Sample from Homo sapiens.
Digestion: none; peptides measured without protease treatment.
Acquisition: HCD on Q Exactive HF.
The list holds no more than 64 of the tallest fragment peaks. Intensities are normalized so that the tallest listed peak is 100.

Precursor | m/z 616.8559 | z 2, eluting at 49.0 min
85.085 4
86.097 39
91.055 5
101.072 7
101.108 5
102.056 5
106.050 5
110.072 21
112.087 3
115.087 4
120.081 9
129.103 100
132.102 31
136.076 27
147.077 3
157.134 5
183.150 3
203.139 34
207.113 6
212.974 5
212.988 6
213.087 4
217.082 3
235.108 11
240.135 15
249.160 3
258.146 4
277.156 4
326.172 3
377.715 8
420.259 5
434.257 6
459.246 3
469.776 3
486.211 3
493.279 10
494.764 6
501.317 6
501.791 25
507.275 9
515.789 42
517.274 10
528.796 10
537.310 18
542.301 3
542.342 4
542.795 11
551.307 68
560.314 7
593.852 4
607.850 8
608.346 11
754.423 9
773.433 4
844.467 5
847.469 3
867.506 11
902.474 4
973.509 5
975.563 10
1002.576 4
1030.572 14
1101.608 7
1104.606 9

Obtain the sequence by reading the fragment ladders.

The precursor at m/z 616.8559 with charge 2+ has a neutral mass of 1231.697 Da.

y series read C-terminus first; origin at water plus a proton (19.018):
y1 132.102: +113.084 = L/I
y2 203.139: +71.037 = A
y ion 847.469: +644.330 = residues left unassigned
y ion 975.563: +128.094 = K
y ion 1104.606: +129.043 = E
From the final y ion to the full peptide (MH+): 128.10 = K

With a proton (1.007) as the starting point, the b ladder from the N-terminus reads:
b2 258.146: +257.139 = possibly E + K, or R + T
b4 542.342: +284.196 = possibly K + R
b6 754.423: +212.081 = possibly D + P
b7 867.506: +113.083 = L/I
b8 1030.572: +163.066 = Y
b9 1101.608: +71.036 = A
The gap from the last b ion to the whole peptide (MH+, less water) is 113.09, which corresponds to L/I

Between the cleavages of b 542.342 and y 847.469, by the precursor mass: 156.10 = R

Sequence with mass gaps: KEKR(212.081 Da)LYAL. L stands for leucine or isoleucine, which have the same mass.

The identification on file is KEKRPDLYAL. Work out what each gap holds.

PD accounts for the 212.081 gap (calc. 212.080).
Calculated mass 1231.692 Da; observed 1231.697 Da.

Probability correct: 0.99
Ion assignments: 86.097 imm(L/I) | 101.108 a1 | 102.056 imm(E) | 112.087 imm(R-NH3) | 132.102 y1 | 136.076 imm(Y) | 203.139 y2 | 207.113 int(YA-CO) | 213.087 int(PD) | 235.108 int(YA) | 240.135 b2-H2O | 249.160 int(LY-CO) | 258.146 b2 | 277.156 int(LY) | 326.172 int(PDL) | 377.715 b6++ | 434.257 b7++ | 507.275 b8-NH3++ | 515.789 b8++ | 542.301 b9-H2O++ | 542.342 b4 | 542.795 b9-NH3++ | 551.307 b9++ | 607.850 precursor-H2O++ | 608.346 precursor-NH3++ | 754.423 b6 | 847.469 y7 | 867.506 b7 | 975.563 y8 | 1002.576 a8 | 1030.572 b8 | 1101.608 b9 | 1104.606 y9